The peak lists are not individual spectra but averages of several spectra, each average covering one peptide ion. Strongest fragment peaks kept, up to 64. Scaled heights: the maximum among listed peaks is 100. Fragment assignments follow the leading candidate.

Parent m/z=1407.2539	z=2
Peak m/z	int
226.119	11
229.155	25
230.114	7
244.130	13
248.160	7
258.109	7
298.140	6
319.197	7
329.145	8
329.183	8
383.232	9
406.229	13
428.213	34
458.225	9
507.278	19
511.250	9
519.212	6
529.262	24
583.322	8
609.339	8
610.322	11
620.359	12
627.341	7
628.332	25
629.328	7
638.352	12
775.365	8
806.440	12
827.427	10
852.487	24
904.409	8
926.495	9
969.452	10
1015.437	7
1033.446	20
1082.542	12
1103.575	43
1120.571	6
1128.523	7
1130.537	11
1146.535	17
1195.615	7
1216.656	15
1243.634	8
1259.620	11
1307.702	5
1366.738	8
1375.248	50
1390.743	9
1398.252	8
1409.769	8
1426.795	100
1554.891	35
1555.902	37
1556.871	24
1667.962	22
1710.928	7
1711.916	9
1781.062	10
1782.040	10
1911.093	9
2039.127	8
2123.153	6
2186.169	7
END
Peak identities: y2 at 248.160, y3 at 319.197, y4 at 406.229, y5 at 507.278, y6 at 620.359, y7 at 806.440, y10 at 1103.575, y11 at 1216.656, y13 at 1426.795, y14 at 1554.891, y15 at 1667.962, y16 at 1781.062, y18 at 2039.127, y19 at 2186.169, b3 at 329.183, b4 at 458.225, b5 at 529.262, b6 at 628.332, b7 at 775.365, b8 at 904.409, b9 at 1033.446, b10 at 1146.535, b11 at 1259.620, b15 at 1710.928, y13-NH3 at 1409.769, b5-H2O at 511.250, b6-H2O at 610.322, b9-CH4SO at 969.452, b9-H2O at 1015.437, b10-CH4SO at 1082.542, b10-H2O at 1128.523, b11-CH4SO at 1195.615, p-CH4SO 2+ at 1375.248, p-H2O 2+ at 1398.252, internal QE-CO at 230.114, internal QE at 258.109, internal PAE at 298.140, internal QEA at 329.145, internal QEAV at 428.213, internal M[Oxidation]EEI at 519.212, b6 isotope at 629.328, y14 isotope at 1555.902, b15 isotope at 1711.916, y16 isotope at 1782.040
Interpretation: SLQEAVM[Oxidation]EEIIKPILPAEWLTSATK
Reliability: 0.99
Chemical formula: C127H209N29O40S | Matched intensity: 76% | Backbone bonds with an ion: 18 of 24 | Taxon: Escherichia coli | Residues whose order the peaks leave open: S1-Q3, P13-I14, P16-E18, T24-K25

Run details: Taxon: Escherichia coli. Fragmented by HCD.